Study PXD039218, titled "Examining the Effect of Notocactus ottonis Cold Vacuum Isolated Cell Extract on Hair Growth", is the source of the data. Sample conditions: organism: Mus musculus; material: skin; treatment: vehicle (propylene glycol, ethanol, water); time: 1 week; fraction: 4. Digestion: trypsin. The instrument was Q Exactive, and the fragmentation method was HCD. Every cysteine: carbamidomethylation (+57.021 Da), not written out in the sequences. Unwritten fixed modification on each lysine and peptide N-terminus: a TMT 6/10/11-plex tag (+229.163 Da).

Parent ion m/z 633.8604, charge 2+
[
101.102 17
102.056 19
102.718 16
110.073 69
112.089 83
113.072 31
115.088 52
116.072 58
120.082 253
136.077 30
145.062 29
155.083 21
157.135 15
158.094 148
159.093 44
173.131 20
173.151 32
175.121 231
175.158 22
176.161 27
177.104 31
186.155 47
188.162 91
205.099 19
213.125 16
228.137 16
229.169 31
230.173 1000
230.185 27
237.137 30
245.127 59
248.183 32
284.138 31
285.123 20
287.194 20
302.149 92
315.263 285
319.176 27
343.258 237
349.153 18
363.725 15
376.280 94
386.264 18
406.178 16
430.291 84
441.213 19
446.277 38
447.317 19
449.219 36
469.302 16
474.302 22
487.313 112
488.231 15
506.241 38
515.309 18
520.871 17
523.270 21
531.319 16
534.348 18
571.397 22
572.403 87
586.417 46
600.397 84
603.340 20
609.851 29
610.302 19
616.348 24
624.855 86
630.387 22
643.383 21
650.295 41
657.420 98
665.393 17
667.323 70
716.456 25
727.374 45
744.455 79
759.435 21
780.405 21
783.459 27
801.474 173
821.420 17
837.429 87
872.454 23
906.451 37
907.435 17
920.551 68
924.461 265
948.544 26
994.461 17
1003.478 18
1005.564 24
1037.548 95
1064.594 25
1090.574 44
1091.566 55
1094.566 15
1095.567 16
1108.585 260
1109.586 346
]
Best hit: ISGIGSGFGSR (prob. 99%)
Modifications: only the fixed ones
Formula: C52[13C]4H92N15[15N]O17
Bonds covered: 10 of 10
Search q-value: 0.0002
Precursor neutral mass: 1265.706 Da
Order not fixed by the main ion series: none
Interpreted peaks:
R-NH3 immonium	112.089
F immonium	120.082
int(SG)	145.062
y1-NH3+	158.094
y1+	175.121
int(GF-CO)	177.104
int(GF)	205.099
int(GIG)	228.137
whole tag	230.173
y2-NH3+	245.127
y3-NH3+	302.149
a1+	315.263
y3+	319.176
b1+	343.258
int(GSGF)	349.153
b2+	430.291
y4-NH3+	449.219
b3-H2O+	469.302
b3+	487.313
y5-NH3+	506.241
y5+	523.270
a4+	572.403
b4+	600.397
y6+	610.302
parent-H2O++	624.855
y7-NH3+	650.295
b5+	657.420
y7+	667.323
a6+	716.456
b6+	744.455
y8+	780.405
b7-H2O+	783.459
b7+	801.474
y9+	837.429
y10-H2O+	906.451
y10-NH3+	907.435
a8+	920.551
y10+	924.461
b8+	948.544
b9+	1005.564